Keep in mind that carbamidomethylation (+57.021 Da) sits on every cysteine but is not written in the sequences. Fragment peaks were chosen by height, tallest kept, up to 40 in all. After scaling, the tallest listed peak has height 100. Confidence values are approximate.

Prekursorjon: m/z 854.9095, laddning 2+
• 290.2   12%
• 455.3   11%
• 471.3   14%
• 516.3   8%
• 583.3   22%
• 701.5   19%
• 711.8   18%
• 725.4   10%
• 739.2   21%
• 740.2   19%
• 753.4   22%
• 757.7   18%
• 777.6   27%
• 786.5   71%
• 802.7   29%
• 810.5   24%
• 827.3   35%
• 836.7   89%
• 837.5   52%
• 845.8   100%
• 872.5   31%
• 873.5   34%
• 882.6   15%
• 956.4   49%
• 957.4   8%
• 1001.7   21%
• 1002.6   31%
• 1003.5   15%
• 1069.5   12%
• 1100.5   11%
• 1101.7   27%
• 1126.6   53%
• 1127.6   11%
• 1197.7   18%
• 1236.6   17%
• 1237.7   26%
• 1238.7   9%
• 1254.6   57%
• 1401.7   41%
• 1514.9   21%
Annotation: {"516.3": "y4", "827.3": "y7 +SSH", "956.4": "y8 +E", "1069.5": "y9 +I", "1126.6": "y10 +G", "1197.7": "y11 +A", "1254.6": "y12 +G", "1401.7": "y13 +F", "701.5": "y13(2+)", "1514.9": "y14 +L", "786.5": "y15(2+) +G", "455.3": "b4", "583.3": "b6 +GA", "753.4": "b8 +GI", "882.6": "b9 +E", "810.5": "y7-NH3", "1237.7": "y12-NH3", "777.6": "y15-H2O(2+)", "290.2": "b3-H2O", "725.4": "a8", "1236.6": "y12-H2O or a13", "845.8": "parent-H2O(2+)", "957.4": "y8 iso1", "1127.6": "y10 iso1", "1238.7": "y12-NH3 iso1"}
Ranked matches:
#1 HGLFGAGIESSHAMER(+10.01) (prob. 0.99)
PTMs: a heavy SILAC label on R16; Calculated monoisotopic mass: 1707.8027 Da; Intensity explained: 62%; Cleavages seen: 10 of 15; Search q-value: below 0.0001; Source protein: Uncharacterized protein (NWMN_1278, A0A0H3K8J2); Species: Staphylococcus aureus; Order not fixed by the main ion series: S10-H12, A13-R16

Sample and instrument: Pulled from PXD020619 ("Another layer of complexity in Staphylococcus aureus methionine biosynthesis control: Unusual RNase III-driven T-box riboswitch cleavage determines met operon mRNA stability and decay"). Taxon: Staphylococcus aureus subsp. aureus str. Newman. Recorded for this sample: strain: Newman; material: cells; medium: chemically defined medium without methionine; treatment: methionine addition after methionine deprivation; dose: 10 mM methionine. The digesting enzyme was trypsin. Fragment tolerance: 0.5 m/z.